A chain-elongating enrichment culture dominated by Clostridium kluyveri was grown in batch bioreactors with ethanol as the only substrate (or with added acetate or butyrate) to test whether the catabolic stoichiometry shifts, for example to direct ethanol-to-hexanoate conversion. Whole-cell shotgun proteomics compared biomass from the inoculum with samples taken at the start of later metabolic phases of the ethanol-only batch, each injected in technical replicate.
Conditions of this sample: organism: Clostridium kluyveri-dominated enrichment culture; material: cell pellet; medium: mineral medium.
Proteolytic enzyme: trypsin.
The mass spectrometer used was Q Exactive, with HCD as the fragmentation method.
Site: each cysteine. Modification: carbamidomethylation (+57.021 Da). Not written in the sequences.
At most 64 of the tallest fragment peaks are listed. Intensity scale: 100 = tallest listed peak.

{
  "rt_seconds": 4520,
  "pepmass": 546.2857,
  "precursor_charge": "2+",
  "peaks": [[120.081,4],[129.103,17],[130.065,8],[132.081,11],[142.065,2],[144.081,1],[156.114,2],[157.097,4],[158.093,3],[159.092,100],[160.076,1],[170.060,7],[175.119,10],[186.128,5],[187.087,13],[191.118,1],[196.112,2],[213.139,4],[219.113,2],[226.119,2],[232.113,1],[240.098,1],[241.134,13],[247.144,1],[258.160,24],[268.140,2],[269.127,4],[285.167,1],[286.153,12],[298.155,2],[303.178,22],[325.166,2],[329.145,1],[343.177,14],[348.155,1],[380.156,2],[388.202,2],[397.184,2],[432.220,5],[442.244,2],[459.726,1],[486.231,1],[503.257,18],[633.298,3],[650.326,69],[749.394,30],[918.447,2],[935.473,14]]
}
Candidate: GVWVFAEQR
Posterior probability: 99%
Theoretical neutral mass: 1090.5560 Da
Error: +0.8 ppm
Share of listed intensity explained: 76%
Bond coverage: 7 of 8
Matched peaks: 159.09 -> Imm-W, 650.33 -> y5, 749.39 -> y6, 303.18 -> y2, 503.26 -> y4, 129.10 -> a2, 343.18 -> b3, 935.47 -> y7, 286.15 -> y2-NH3, 175.12 -> y1, 432.22 -> y3, 120.08 -> Imm-F, 157.10 -> b2, 633.30 -> y5-NH3, 158.09 -> y1-NH3, 325.17 -> b3-H2O, 219.11 -> int FA, 442.24 -> b4, 918.45 -> y7-NH3, 348.16 -> int FAE, 486.23 -> y4-NH3, 191.12 -> int FA-CO, 247.14 -> int VF, 285.17 -> y2-H2O, 459.73 -> y7-NH3^2, 329.15 -> int AEQ